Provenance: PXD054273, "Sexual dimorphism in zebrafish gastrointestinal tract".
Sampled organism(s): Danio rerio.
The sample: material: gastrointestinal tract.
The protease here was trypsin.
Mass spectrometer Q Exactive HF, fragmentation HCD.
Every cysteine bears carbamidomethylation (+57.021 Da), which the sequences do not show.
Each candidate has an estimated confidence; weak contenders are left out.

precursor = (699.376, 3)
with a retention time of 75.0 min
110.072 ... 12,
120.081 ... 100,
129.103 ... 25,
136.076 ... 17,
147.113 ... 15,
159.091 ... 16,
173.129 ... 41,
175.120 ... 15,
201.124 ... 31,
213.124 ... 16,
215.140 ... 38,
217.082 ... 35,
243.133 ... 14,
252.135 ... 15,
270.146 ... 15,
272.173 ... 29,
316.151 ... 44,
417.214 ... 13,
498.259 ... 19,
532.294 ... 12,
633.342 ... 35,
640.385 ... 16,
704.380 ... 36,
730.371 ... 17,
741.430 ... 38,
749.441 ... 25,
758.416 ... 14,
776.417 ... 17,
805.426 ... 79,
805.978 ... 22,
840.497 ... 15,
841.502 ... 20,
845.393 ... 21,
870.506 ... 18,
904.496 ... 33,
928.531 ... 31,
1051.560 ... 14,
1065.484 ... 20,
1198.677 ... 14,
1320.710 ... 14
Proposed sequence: TDVLSLFPATFVTATM(ox)IPR 99%
Chemical formula: C96H154N22O28S | Cleavages seen: 11 of 18 | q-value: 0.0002 | Protein: ferroxidase (hephl1a, X1WD76) | Species: Danio rerio | Measured neutral mass: 2095.106 Da | Order not shown by the fragments: T1-D2, L4-F7, P8-T10, M16-I17
Assigned peaks:
  120.081 F immonium
  173.129 int(LS-28)
  175.120 y1
  201.124 int(LS)
  217.082 b2
  252.135 int(PAT-18)
  270.146 int(PAT)
  272.173 y2
  316.151 b3
  417.214 int(FPAT)
  498.259 b5-18
  532.294 y4
  633.342 y5
  704.380 y6
  741.430 y7-64
  758.416 b7-18
  776.417 b7
  805.426 y7
  840.497 y8-64
  904.496 y8
  1051.560 y9
  1320.710 y12